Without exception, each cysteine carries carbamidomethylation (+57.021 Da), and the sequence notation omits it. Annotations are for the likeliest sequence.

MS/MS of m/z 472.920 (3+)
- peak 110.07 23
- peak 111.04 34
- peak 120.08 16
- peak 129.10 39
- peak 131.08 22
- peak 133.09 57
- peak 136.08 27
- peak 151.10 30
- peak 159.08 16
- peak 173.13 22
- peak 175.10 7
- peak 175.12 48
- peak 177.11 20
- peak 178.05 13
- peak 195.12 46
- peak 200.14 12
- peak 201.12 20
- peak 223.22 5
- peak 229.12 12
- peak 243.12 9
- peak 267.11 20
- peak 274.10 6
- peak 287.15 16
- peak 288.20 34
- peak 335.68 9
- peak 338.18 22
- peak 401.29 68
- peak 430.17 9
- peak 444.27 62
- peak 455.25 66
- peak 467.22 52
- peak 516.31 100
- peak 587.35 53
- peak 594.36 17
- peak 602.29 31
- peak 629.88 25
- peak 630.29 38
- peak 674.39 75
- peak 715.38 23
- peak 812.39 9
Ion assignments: immonium H = 110.07, SA-CO internal = 131.08, immonium Y = 136.08, SA internal = 159.08, a2 = 173.13, y1 = 175.12, b2 = 201.12, DL internal = 229.12, HE internal = 267.11, SAD internal = 274.10, y2 = 288.20, b3 = 338.18, y3 = 401.29, HEY internal = 430.17, b4 = 467.22, y4 = 516.31, y5 = 587.35, a5 = 602.29, b5 = 630.29, y6 = 674.39, b7-H2O = 812.39
Candidate: SIHEYLSADLLR, 99%
Mods: none
Molecular formula: C63H101N17O20
Measured neutral mass: 1415.738 Da
Stretches of unproven order: S1-I2

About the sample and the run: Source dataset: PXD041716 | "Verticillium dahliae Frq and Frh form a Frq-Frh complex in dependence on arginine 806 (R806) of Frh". Sample species: Verticillium dahliae JR2. The sample: strain: JR2; material: mycelium; medium: simulated xylem medium; time: 2 days; extract: GFP pull-down eluate. The sample was digested using trypsin. Instrument of acquisition: Q Exactive HF. Fragment peaks have been charge-reduced to 1+ wherever their charge could be determined.